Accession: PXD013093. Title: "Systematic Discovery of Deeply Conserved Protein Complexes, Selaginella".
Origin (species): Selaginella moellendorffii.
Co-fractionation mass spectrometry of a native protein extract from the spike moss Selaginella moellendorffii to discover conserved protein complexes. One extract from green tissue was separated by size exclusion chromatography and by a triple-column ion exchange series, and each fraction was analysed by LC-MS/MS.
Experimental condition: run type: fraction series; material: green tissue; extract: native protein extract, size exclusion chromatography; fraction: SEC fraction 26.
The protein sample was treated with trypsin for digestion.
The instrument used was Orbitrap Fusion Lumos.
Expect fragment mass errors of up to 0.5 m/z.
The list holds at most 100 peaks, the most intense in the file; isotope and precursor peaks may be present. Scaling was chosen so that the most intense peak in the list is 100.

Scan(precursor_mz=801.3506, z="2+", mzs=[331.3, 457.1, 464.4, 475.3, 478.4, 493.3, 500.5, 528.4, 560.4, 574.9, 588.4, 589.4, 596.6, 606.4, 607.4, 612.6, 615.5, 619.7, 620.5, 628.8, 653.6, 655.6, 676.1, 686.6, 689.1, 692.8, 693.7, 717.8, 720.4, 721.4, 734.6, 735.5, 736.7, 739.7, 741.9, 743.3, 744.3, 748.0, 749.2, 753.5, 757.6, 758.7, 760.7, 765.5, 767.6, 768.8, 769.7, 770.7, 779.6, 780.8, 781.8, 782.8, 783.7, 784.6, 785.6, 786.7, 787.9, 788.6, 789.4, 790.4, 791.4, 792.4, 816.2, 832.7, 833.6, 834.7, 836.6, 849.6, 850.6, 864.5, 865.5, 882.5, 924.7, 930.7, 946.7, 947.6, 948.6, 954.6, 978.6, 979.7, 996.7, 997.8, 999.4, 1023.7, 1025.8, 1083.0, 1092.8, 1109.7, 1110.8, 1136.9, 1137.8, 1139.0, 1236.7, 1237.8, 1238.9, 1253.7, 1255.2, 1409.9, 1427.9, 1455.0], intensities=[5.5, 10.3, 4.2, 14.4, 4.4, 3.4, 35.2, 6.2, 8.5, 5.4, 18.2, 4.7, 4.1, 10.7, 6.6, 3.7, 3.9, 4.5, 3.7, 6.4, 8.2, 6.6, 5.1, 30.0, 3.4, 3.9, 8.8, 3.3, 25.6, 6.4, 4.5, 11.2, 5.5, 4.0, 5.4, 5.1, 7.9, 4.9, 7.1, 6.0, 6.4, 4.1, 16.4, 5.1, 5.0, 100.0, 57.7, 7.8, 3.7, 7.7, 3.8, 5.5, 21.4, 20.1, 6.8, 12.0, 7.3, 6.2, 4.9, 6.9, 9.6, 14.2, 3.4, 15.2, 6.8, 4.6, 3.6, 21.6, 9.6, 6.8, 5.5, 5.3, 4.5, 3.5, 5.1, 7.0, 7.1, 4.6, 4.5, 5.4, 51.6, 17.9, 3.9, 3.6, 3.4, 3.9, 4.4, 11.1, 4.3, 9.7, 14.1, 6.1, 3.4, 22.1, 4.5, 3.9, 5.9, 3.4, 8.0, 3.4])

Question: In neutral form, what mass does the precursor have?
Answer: It comes to 1600.687 Da, via (m/z − 1.00728) × 2.

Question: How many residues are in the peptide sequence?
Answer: Peptide length = 13 residues.

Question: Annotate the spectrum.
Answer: [(996.7, "y8"), (720.4, "y6"), (849.6, "y7"), (588.4, "b5-H2O or y5-H2O"), (997.8, "y8 isotope"), (475.3, "b4-H2O"), (792.4, "precursor-H2O++"), (735.5, "b6-H2O"), (1109.7, "y9"), (606.4, "b5 or y5"), (850.6, "y7 isotope"), (693.7, "y11++"), (864.5, "b7-H2O"), (721.4, "y6 isotope"), (753.5, "b6"), (331.3, "y3"), (736.7, "b6-H2O isotope"), (882.5, "b7"), (478.4, "y4"), (1110.8, "y9 isotope"), (1253.7, "b10-H2O"), (493.3, "b4")]

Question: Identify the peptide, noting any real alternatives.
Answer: ESEM[+15.9949]IFENQM[+15.9949]GVR [very strong, 99%]

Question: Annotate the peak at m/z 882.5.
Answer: The peak at m/z 882.5 is the ion b7, which here means the first 7 residues (ESEMIFE), charge 1+.

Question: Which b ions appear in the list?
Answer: b4, b6 and b7.